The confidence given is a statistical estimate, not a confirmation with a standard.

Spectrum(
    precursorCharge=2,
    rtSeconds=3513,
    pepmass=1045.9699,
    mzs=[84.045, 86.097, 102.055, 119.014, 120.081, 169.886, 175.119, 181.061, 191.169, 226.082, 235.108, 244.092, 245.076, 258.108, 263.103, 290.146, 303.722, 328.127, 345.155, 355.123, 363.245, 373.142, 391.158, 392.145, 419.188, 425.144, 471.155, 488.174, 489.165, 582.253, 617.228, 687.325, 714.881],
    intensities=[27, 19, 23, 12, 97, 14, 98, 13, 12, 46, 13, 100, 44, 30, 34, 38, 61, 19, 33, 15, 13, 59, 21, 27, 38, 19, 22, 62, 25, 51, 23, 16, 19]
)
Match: ENFDEQLATVQAYYEDR - fairly confident, 90%
PTMs: none
Molecular formula: C91H131N23O34
Mass error: +1.1 ppm
Explained intensity: 69%
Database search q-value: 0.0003
Protein: VIT1/CCC1 family (Ccc1) (R53137_KAKDMLNK_01327, A0ABM9MZL0)
Position in protein: 102-118
Taxon: Fructobacillus tropaeoli
Measured neutral mass: 2089.925 Da
Order not shown by the fragments: E1-N2, D4-Y13
Marked peaks: 84.045 imm(E-H2O), 86.097 imm(L/I), 102.055 a1, 120.081 imm(F), 175.119 y1, 226.082 b2-H2O, 235.108 internal-AY, 244.092 b2, 245.076 internal-DE, 258.108 internal-EQ, 263.103 internal-FD, 290.146 y2, 391.158 b3, 392.145 internal-FDE, 419.188 y3, 488.174 b4-H2O, 489.165 b4-NH3, 582.253 y4

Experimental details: Sample: Fructobacillus tropaeoli. Conditions of this sample: strain: CRL 2034; material: cell-free extract; medium: MRSf; time: 24 h growth; extract: size-exclusion chromatography selenium peak fraction, trypsin digest. Proteins were cut into peptides with trypsin. Fragmentation by HCD; spectra measured on Q Exactive HF.